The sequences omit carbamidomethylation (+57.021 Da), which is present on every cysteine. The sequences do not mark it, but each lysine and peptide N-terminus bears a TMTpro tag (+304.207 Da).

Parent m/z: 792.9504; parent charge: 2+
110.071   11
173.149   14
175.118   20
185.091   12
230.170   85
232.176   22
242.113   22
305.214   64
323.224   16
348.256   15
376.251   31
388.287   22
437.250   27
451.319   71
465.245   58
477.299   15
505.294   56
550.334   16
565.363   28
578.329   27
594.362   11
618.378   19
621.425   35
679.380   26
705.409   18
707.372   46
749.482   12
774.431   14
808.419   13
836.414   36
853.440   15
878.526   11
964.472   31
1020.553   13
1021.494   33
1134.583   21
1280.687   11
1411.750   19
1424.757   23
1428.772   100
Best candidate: CLEEQGLK
Assignment confidence: 99%
Precursor mass error: +1.5 ppm; Explained intensity: 46%; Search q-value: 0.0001; From protein: CTP synthase 1 (Ctps1, P70698); Position in protein: 491-498; Residues whose order the peaks leave open: none
Interpreted peaks:
whole tag: 305.214
a1: 437.250
y1: 451.319
b1: 465.245
a2: 550.334
b2: 578.329
y3: 621.425
a3: 679.380
b3: 707.372
y4: 749.482
a4: 808.419
b4: 836.414
y5: 878.526
b5: 964.472
b6: 1021.494
b7: 1134.583

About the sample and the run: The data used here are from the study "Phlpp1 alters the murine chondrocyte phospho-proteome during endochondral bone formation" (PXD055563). Origin (species): Mus musculus. Sample details: material: chondrocytes; extract: total protein (unenriched); fraction: 12. Proteolysis was carried out with trypsin. These spectra were measured on Orbitrap Fusion Lumos.